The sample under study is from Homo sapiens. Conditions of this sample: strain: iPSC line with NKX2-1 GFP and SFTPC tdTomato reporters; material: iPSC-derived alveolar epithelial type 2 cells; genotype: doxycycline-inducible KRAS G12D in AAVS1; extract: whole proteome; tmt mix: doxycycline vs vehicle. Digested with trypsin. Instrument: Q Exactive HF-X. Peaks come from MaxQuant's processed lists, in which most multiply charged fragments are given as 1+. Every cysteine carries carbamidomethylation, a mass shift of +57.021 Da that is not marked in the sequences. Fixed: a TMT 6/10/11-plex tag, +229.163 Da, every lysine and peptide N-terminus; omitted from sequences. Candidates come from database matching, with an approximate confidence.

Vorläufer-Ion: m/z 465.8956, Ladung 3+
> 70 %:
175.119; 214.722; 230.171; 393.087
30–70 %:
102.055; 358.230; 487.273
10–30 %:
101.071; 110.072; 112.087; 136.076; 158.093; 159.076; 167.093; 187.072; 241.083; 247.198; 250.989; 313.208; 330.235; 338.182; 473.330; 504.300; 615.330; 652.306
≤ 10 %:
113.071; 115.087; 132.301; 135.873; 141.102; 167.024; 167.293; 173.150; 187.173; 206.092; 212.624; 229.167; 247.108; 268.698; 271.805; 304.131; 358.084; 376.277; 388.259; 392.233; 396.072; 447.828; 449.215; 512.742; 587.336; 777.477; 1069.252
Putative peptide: QEQEGEQYR - high
Elemental formula: C55[13C]4H91N16[15N]O22
Theoretical neutral mass: 1394.6629 Da
Precursor mass error: +1.5 ppm
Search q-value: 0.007
Protein: Pleckstrin homology domain-containing family A member 7 (PLEKHA7, Q6IQ23)
Observed mass: 1394.665 Da
Ions assigned: 230.171: tag ion, 175.119: y1, 358.230: b1, 487.273: b2, 102.055: imm. E, 101.071: imm. Q, 652.306: y5, 158.093: y1-NH3, 136.076: imm. Y, 330.235: a1, 338.182: y2, 615.330: b3, 112.087: imm. R-NH3, 449.215: y3-NH3, 587.336: a3